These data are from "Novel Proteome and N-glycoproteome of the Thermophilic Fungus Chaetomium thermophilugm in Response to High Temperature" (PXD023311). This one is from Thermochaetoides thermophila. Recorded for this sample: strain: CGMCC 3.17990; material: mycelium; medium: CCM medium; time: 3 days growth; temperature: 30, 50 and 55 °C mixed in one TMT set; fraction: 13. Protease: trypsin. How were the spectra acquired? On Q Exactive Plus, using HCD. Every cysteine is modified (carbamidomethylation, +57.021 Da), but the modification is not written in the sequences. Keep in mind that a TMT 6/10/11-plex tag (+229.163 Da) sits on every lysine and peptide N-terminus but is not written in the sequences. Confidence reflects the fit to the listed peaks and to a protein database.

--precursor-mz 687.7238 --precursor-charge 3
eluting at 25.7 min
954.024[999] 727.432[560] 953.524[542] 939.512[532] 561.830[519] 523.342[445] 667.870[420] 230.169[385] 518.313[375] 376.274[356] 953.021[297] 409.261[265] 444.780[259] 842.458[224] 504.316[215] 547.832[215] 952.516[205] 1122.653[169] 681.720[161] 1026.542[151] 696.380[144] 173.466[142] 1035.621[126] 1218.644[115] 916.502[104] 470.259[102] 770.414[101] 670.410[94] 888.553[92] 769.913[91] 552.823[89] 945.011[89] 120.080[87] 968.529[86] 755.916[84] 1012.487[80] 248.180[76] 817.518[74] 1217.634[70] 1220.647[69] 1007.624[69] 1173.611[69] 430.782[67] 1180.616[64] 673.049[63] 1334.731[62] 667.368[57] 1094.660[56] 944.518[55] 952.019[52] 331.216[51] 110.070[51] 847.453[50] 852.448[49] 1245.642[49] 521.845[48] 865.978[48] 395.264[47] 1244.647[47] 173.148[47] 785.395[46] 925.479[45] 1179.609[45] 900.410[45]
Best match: TKEAFSPDGFFK (prob. 0.99)
Mods: only the fixed ones | Elemental formula: C89[13C]12H152N17[15N]3O25 | Theoretical neutral mass: 2060.1551 Da | Mass error: -2.7 ppm | Explained intensity: 60% | Source protein: Uncharacterized protein (CTHT_0054110, G0SBM5)
Fragment ions: {"y1": 376.27, "y2": 523.34, "y3": 670.41, "y4": 727.43, "y5": 842.46, "y6": 939.51, "y6 2+": 470.26, "y7": 1026.54, "y8": 1173.61, "y9": 1244.65, "y11 2+": 865.98, "b1": 331.22, "b3": 817.52, "b3 2+": 409.26, "b4": 888.55, "b4 2+": 444.78, "b5": 1035.62, "b5 2+": 518.31, "b6": 1122.65, "b6 2+": 561.83, "b8": 1334.73, "b8 2+": 667.87, "b9 2+": 696.38, "b10 2+": 769.91, "b6-H2O 2+": 552.82, "a5": 1007.62, "a6": 1094.66, "p-H2O 3+": 681.72, "imm. F": 120.08, "intact tag": 230.17, "b10 2+ M+1": 770.41, "y9 M+1": 1245.64}